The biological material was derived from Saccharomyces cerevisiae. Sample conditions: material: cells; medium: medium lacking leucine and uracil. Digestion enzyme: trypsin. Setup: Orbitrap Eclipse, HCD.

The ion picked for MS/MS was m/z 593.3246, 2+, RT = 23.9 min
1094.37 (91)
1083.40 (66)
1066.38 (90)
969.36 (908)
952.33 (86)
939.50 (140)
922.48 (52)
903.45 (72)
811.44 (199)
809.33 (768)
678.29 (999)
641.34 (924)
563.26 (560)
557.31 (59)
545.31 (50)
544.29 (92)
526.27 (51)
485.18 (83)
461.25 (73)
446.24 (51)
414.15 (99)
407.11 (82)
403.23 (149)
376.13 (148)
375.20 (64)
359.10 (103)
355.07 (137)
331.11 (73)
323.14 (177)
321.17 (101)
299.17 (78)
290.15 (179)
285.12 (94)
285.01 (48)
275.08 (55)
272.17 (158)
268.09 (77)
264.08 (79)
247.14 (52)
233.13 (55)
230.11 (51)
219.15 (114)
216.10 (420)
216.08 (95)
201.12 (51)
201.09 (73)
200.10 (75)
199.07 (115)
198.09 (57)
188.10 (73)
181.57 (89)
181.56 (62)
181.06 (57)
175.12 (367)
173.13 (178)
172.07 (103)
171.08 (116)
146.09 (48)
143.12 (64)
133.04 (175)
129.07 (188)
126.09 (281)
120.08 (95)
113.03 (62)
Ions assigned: {"imm. F": 120.08, "imm. K(ac)-NH3": 126.09, "imm. K(ac)": 143.12, "y1": 175.12, "a2": 219.15, "b2": 247.14, "y6++": 321.17, "b3": 375.20, "internal FQK(+42.01)": 446.24, "y8-H2O++": 461.25, "y5-H2O": 526.27, "y5": 544.29, "b4": 545.31, "y6": 641.34, "y7": 811.44, "y8-NH3": 922.48, "y8": 939.50}
Call: VFQK(+42.01)PPQGSR - very high
Modifications: acetylation on K4; Residues the ladder does not order: V1-F2, P6-S9
Probable second peptide in the scan: TNC(+57.02)MDC(+57.02)LDR [z=2] - b2 216.10, y2 290.15, b3 376.13, y3 403.23, y4 563.26, y5 678.29, y6 809.33, y7 969.36, y8 1083.40